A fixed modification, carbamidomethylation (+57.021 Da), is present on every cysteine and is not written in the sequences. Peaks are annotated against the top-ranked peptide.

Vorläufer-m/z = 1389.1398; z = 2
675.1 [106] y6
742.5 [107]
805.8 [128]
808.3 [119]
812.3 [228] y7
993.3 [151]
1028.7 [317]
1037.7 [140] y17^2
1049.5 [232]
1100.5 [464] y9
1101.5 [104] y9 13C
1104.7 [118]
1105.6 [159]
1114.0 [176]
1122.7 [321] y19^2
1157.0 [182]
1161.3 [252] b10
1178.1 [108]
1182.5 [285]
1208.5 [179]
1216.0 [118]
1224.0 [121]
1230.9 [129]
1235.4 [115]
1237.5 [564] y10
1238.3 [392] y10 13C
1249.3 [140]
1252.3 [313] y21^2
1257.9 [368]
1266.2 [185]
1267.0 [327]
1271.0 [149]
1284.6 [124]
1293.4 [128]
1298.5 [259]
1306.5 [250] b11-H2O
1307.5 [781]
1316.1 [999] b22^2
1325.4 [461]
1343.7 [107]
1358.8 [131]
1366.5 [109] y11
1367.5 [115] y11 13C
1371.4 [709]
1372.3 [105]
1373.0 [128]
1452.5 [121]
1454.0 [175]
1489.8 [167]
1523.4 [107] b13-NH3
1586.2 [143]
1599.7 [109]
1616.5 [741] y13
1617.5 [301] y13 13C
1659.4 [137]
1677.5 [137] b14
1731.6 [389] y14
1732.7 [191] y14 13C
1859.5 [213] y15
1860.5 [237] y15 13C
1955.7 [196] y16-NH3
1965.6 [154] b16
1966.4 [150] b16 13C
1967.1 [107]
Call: SWMEGLTLQDYSEHCKHNESVVK, 99%
Elemental formula: C119H181N33O40S2
Theoretical neutral mass: 2776.2585 Da
Explained intensity: 48%
Source protein: 26S proteasome non-ATPase regulatory subunit 14 (PSMD14, O00487)
Measured neutral mass: 2776.265 Da
Residues whose order the peaks leave open: S1-W2, M3-E4, G5-L6, T7-L8, Y11-S12, C15-K16, N18-V22

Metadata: The biological material was derived from Homo sapiens. Sample details: material: cultured cells; health: colorectal cancer; mixed cell lines: SW480 (non-metastatic) and SW620 (metastatic). Peptides were generated by digestion with trypsin. Instrument: LTQ Orbitrap Velos. Fragment m/z values are accurate only to about 0.5.